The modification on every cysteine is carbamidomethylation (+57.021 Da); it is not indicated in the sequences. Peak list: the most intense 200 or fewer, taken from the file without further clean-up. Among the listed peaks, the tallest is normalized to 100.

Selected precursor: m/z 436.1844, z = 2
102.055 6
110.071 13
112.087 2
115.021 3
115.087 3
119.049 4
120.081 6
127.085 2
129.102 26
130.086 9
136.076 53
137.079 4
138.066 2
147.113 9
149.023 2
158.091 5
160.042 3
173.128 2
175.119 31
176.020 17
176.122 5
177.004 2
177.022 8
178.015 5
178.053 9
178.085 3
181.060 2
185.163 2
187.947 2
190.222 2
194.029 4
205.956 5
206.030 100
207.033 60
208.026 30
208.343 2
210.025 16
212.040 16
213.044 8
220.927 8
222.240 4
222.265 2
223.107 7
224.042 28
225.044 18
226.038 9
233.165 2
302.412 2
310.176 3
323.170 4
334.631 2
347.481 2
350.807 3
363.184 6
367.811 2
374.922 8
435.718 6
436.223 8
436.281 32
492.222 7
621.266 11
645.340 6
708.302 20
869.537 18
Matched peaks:
m/z 175.12: y1 +R
m/z 363.18: y3 +GM
m/z 492.22: y4 +E
m/z 621.27: y5 +E
m/z 708.30: y6 +S
m/z 158.09: y1-NH3
m/z 223.11: a2
m/z 102.06: E immonium
m/z 112.09: R-NH3 immonium
m/z 136.08: Y immonium
m/z 137.08: Y immonium+i
m/z 176.12: y1+i
Likeliest peptide: YSEEGMR
Match probability: 0.95
Formula: C35H54N10O14S | Theoretical neutral mass: 870.3542 Da | Precursor mass error: +0.1 ppm | Explained intensity: 22% | Order not shown by the fragments: G5-M6

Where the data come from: Peptides were produced with trypsin as the protease. Instrument used: Orbitrap Fusion. Fragments with a clear isotope pattern were recalculated as singly charged ions.